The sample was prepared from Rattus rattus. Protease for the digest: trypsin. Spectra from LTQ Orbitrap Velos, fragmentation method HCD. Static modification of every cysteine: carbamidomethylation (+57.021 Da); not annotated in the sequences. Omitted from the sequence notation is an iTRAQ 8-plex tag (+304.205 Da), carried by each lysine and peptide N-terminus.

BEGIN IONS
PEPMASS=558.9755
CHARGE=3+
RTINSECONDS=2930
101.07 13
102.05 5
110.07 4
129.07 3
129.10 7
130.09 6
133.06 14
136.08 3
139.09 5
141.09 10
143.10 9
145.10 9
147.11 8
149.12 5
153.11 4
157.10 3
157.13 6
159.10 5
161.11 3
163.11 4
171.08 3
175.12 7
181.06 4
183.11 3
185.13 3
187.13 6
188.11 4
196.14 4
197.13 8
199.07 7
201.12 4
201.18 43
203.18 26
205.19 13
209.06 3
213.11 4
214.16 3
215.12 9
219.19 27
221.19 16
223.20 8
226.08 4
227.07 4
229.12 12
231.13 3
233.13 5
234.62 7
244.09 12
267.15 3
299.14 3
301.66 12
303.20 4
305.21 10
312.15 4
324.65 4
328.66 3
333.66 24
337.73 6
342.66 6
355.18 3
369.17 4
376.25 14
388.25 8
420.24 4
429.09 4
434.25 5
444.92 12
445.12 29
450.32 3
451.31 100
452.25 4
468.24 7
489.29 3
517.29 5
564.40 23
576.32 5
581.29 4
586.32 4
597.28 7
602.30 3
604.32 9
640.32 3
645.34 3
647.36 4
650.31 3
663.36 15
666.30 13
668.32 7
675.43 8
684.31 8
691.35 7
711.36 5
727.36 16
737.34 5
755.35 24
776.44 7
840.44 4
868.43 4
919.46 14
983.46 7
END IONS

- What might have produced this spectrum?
  M[Dioxidation]ESALDQLK (90%)

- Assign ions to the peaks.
  y1 = 451.31, y2 = 564.40, b1 = 468.24, b2 = 597.28, b3 = 684.31, b4 = 755.35, b5 = 868.43, b6 = 983.46, y3-NH3 = 675.43, b3-H2O = 666.30, b4-H2O = 737.34, a4 = 727.36, a5 = 840.44, imm. Q = 101.07, imm. E = 102.05, tag ion = 305.21